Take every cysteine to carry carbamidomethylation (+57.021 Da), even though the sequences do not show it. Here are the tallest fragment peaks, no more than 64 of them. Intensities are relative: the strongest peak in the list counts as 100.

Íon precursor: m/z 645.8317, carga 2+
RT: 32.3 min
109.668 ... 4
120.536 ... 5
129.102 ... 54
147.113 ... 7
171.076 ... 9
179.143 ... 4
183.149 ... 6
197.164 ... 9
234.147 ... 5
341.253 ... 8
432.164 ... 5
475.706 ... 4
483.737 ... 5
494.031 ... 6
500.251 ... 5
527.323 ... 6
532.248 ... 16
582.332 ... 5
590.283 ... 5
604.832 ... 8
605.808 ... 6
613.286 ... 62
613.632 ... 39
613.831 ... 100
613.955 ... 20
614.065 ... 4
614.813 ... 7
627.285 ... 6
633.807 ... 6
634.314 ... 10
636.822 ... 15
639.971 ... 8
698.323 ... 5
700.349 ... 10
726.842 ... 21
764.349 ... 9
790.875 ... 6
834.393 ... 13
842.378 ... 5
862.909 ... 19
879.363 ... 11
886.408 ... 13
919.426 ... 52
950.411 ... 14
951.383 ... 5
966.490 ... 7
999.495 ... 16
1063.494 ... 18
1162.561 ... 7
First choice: KVIADHM[Oxidation]VM[Oxidation]SK
How sure: confident, 99%
Calculated mass: 1289.6472 Da; Cleavages seen: 8 of 10; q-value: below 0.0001; Order taken from the database: M7-M9
Explained peaks:
613.831 precursor-CH4SO^2
129.102 y1-H2O
1063.494 y9
999.495 y9-CH4SO
532.248 y9^2
636.822 precursor-H2O^2
950.411 y8
886.408 y8-CH4SO
879.363 y7
700.349 y6-CH4SO
764.349 y6
341.253 b3
1162.561 y10
147.113 y1
627.285 y5
527.323 b5
234.147 y2
500.251 y9-CH4SO^2
475.706 y8^2

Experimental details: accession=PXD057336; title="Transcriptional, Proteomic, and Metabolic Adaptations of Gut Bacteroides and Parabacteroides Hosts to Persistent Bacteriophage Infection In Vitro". Proteins were proteolysed with trypsin. MS/MS on Orbitrap Exploris 480, fragmentation by HCD.